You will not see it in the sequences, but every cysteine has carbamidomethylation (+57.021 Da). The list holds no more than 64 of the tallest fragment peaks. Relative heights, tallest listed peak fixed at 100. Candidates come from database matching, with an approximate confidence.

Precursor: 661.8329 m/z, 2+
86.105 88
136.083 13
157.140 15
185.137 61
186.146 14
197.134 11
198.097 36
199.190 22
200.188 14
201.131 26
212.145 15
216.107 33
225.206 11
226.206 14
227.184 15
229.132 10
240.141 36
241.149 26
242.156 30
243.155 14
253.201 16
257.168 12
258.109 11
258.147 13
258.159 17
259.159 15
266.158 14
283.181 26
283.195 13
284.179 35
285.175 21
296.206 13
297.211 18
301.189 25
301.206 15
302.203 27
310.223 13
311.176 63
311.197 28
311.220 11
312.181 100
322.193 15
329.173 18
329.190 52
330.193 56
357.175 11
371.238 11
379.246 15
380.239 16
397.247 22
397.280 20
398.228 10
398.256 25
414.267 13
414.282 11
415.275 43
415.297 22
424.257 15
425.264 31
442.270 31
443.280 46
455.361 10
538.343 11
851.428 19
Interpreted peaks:
258.147,y2-NH3
Best candidate: TAMHLAM[Oxidation]LYQK (0.30) or TAM[Oxidation]HLAMLYQK (0.30)
Measured neutral mass: 1321.651 Da

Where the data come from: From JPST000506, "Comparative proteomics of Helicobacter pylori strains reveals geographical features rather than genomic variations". Sample conditions: organism: Helicobacter pylori. The protease used was trypsin.